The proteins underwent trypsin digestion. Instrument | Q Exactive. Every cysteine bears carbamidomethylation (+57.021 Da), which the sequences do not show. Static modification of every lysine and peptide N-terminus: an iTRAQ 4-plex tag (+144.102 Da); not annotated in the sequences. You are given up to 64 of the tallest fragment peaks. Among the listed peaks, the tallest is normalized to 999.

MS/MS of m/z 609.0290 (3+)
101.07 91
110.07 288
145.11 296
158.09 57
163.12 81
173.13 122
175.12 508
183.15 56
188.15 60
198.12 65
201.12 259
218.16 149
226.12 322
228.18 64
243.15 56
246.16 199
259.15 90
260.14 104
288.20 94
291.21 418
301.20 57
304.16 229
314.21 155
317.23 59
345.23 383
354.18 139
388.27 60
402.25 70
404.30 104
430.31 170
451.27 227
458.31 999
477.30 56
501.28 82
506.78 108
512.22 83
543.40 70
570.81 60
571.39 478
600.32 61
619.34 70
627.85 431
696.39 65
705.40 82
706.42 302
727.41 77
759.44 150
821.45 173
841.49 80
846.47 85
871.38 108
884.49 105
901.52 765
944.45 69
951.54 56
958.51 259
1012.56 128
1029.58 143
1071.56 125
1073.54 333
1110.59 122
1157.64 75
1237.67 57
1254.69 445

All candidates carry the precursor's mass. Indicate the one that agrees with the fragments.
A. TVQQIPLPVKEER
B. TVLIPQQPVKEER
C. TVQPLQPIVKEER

B, peptide TVLIPQQPVKEER. Matches (b and y ions) = 7 for A, 13 for B and 5 for C.

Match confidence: very high
Annotation: 175.12 (y1+); 304.16 (y2+); 705.40 (y4+); 901.52 (y6+); 451.27 (y6++); 1029.58 (y7+); 1157.64 (y8+); 1254.69 (y9+); 627.85 (y9++); 246.16 (b1+); 345.23 (b2+); 458.31 (b3+); 571.39 (b4+); 158.09 (y1-NH3+); 884.49 (y6-NH3+); 1012.56 (y7-NH3+); 506.78 (y7-NH3++); 570.81 (y8-NH3++); 1237.67 (y9-NH3+); 619.34 (y9-NH3++); 218.16 (a1+); 317.23 (a2+); 430.31 (a3+); 543.40 (a4+); 198.12 (int PQ-CO); 226.12 (int PQ); 354.18 (int PQQ); 402.25 (int KE); 727.41 (int PVKEE); 101.07 (immonium Q); 145.11 (whole tag)